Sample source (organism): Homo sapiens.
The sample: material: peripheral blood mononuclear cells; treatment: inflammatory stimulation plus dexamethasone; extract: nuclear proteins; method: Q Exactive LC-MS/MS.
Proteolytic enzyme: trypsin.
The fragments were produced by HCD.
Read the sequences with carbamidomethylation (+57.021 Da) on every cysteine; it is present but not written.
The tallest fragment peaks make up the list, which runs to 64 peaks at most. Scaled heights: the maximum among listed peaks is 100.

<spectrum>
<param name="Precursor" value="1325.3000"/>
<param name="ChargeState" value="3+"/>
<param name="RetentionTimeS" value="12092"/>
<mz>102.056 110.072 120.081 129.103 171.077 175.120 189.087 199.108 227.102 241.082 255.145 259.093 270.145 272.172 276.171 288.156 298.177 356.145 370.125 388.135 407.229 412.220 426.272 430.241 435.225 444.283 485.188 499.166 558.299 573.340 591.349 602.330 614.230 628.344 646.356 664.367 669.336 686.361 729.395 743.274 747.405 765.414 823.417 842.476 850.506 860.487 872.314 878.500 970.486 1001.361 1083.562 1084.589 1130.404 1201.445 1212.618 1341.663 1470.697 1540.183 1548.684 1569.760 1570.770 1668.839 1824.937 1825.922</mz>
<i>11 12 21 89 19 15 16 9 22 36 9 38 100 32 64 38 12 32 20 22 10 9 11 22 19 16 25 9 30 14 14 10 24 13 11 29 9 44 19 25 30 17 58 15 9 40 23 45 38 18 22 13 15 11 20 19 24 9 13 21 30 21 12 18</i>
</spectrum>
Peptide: STVFKTTIPEEEEEEEEAAGVVVEEELFHQQGTPR, probability 0.99
Elemental formula: C172H265N43O65
Calculated monoisotopic mass: 3972.8753 Da
Backbone bonds with an ion: 20 of 34
Protein match: Lamin-B1 (LMNB1, P20700)
Species: Homo sapiens
Order taken from the database: S1-T2, K5-T6, P9-A19, G20-V21, G32-T33
Labelled peaks:
* 102.056 = E immonium
* 110.072 = H immonium
* 120.081 = F immonium
* 171.077 = b(2)-H2O
* 175.120 = y(1)
* 189.087 = b(2)
* 199.108 = TP internal
* 227.102 = PE internal
* 241.082 = EE-H2O internal
* 255.145 = y(2)-NH3
* 259.093 = EE internal
* 270.145 = b(3)-H2O
* 272.172 = y(2)
* 276.171 = FK internal
* 288.156 = b(3)
* 356.145 = PEE internal
* 370.125 = EEE-H2O internal
* 388.135 = EEE internal
* 407.229 = a(4)
* 430.241 = y(4)
* 435.225 = b(4)
* 444.283 = KTTI internal
* 485.188 = PEEE internal
* 558.299 = y(5)
* 614.230 = PEEEE internal
* 646.356 = b(6)-H2O
* 664.367 = b(6)
* 669.336 = y(6)-NH3
* 686.361 = y(6)
* 743.274 = PEEEEE internal
* 747.405 = b(7)-H2O
* 765.414 = b(7)
* 823.417 = y(7)
* 850.506 = a(8)
* 860.487 = b(8)-H2O
* 878.500 = b(8)
* 970.486 = y(8)
* 1083.562 = y(9)
* 1212.618 = y(10)
* 1341.663 = y(11)
* 1470.697 = y(12)
* 1540.183 = y(27)-NH3 2+
* 1569.760 = y(13)
* 1570.770 = y(13) M+1
* 1668.839 = y(14)
* 1824.937 = y(16)